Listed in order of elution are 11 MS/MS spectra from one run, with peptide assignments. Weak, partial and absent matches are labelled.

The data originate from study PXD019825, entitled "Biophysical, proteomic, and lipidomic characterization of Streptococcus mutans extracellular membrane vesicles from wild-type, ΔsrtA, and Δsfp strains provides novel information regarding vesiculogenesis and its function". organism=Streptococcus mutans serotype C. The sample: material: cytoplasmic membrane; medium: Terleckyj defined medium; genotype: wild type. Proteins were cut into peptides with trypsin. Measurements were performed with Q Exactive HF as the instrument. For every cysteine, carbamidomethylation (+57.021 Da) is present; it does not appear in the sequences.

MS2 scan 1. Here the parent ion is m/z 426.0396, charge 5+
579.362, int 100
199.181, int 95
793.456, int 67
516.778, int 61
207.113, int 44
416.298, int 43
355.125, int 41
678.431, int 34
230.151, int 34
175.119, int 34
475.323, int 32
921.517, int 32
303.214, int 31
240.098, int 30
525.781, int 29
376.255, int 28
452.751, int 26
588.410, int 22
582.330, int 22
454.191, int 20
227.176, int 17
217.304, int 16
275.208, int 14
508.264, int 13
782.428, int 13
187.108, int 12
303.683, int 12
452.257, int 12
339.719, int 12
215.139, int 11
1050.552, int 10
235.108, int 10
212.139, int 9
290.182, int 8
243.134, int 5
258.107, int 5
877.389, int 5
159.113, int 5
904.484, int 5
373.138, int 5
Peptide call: VSFTKPYMKNDQVLVTKK
Probability: 90%
Could also be: none close
Labelled peaks:
475.32,y4
376.26,y3
588.41,y5
275.21,y2
782.43,y13²⁺
187.11,b2
159.11,y4³⁺

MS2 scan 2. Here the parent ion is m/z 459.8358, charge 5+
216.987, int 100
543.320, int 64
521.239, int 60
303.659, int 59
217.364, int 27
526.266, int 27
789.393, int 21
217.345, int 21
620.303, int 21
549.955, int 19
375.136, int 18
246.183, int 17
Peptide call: EVRDTSLRVPHGGDGVVCDVK
Probability: 60%
Could also be: none close
Labelled peaks:
521.24,y4
526.27,b15³⁺
620.30,y5
375.14,internal-VCD
246.18,y2

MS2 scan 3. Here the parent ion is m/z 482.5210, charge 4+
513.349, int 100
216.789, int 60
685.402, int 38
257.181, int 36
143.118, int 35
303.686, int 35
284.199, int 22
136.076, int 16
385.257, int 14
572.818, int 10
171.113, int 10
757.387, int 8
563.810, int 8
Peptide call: IGLLNNGTETTKGDPLRK
Probability: 90%
Could also be: none close
Labelled peaks:
513.35,y4
685.40,y6
257.18,y4²⁺
143.12,a2
284.20,b3
572.82,y10²⁺
171.11,b2
757.39,y14-NH3²⁺
563.81,y10-H2O²⁺

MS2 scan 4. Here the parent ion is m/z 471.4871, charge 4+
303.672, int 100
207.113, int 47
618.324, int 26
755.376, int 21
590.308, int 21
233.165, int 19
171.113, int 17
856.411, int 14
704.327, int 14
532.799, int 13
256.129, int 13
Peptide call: LFPTGPDGELTHADKER
Probability: 60%
Could also be: none close
Labelled peaks:
618.32,y5
755.38,y6
233.17,a2
856.41,y7
704.33,y13-NH3²⁺
256.13,internal-PTG

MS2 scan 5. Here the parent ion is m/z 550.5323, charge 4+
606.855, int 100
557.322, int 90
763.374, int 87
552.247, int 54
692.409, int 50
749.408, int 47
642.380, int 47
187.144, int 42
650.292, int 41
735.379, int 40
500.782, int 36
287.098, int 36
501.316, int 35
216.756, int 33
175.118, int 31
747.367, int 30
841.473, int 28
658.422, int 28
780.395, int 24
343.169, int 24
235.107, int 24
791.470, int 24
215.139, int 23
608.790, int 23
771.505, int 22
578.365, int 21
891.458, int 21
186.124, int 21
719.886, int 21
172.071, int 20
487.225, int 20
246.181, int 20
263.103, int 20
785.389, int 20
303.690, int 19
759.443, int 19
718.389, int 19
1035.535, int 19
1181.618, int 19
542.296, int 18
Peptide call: FDGNVEVKEGGFEVNGKFVK
Probability: 90%
Could also be: none close
Labelled peaks:
692.41,y6
235.11,a2
791.47,y7
578.37,y5
719.89,y13²⁺
246.18,y2
263.10,b2
1181.62,y11

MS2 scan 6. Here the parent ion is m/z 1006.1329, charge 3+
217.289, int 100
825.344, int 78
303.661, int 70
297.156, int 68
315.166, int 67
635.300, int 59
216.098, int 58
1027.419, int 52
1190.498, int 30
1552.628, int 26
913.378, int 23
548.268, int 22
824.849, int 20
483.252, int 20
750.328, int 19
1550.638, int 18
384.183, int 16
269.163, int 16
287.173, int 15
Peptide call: NTVVSVINYQKTDNSYYNYDSGSQEK
Probability: 90%
Could also be: none close
Labelled peaks:
297.16,b3-H2O
315.17,b3
635.30,y6
216.10,b2
1190.50,y10
548.27,y5
483.25,b5-H2O
750.33,y7
287.17,a3

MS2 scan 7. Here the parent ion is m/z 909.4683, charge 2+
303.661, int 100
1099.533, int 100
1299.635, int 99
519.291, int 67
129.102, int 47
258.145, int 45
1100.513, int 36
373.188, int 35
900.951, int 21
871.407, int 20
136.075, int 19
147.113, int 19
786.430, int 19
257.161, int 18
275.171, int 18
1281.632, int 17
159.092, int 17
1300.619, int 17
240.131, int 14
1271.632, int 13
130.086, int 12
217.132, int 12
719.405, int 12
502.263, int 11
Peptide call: DRLVEEELDLSPFQK
Probability: 90%
Could also be: none close
Labelled peaks:
1099.53,b9
1299.64,b11
519.29,y4
129.10,y1-H2O
258.15,y2-NH3
373.19,internal-PFQ
900.95,precursor-NH3²⁺
871.41,b7
147.11,y1
257.16,y2-H2O
275.17,y2
1281.63,b11-H2O
130.09,y1-NH3
719.41,y6
502.26,y4-NH3

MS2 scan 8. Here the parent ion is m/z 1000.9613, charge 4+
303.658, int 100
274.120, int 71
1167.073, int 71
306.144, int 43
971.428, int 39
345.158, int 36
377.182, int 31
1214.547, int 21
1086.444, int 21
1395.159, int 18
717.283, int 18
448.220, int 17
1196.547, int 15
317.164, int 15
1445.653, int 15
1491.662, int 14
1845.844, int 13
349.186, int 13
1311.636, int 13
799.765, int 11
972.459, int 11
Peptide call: MAAAYAAFSNGGTYYEPQYVNKIEFKDGTSETYDAK
Probability: 60%
Could also be: none close
Labelled peaks:
274.12,b3
1167.07,y20²⁺
306.14,internal-AAY
971.43,y9
345.16,b4
377.18,internal-YVN
1214.55,y11
448.22,internal-FKDG
1196.55,y11-H2O
317.16,a4
972.46,b26³⁺

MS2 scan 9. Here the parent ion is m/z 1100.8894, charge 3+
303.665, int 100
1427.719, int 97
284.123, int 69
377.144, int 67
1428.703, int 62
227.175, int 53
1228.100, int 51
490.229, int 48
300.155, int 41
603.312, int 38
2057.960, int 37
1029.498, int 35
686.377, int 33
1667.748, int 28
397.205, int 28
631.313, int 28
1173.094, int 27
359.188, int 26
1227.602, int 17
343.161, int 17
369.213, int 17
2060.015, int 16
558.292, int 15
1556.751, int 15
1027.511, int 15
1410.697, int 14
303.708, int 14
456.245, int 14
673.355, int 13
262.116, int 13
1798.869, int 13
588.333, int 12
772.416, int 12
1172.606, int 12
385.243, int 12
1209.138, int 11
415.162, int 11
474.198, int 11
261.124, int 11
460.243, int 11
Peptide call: ILFNDIMPADLPYLQEPNNANLTDKTPDK
Probability: 90%
Could also be: none close
Labelled peaks:
1427.72,y13
284.12,internal-PAD
377.14,internal-FND
227.18,b2
490.23,internal-LFND
300.16,internal-ADL
603.31,b5
1029.50,y18²⁺
397.21,internal-PADL
359.19,y3
1227.60,y22²⁺
343.16,internal-NDI
1556.75,y14
1410.70,y13-NH3
588.33,y5
415.16,internal-MPAD
474.20,internal-NDIM
460.24,y4

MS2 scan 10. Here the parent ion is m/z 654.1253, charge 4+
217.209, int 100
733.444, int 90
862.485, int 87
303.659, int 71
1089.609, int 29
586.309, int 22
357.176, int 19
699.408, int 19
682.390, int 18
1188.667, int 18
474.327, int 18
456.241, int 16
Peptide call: VSQASLLASVIINEVNIESTATLLK
Probability: 90%
Could also be: none close
Labelled peaks:
733.44,y7
862.49,y8
1089.61,y10
357.18,internal-INE
699.41,b7
1188.67,y11
474.33,y4
456.24,internal-INEV

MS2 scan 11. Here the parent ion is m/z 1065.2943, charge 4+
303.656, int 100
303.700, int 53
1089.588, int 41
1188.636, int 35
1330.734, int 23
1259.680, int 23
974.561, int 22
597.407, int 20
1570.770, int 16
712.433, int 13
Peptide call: TLASFGLDENAVQLVEDTSHEVAKELMAAVDYVDVLIPR
Probability: 60%
Could also be: none close
Labelled peaks:
1089.59,y9
1330.73,y12
1259.68,y11
974.56,y8
597.41,y5
712.43,y6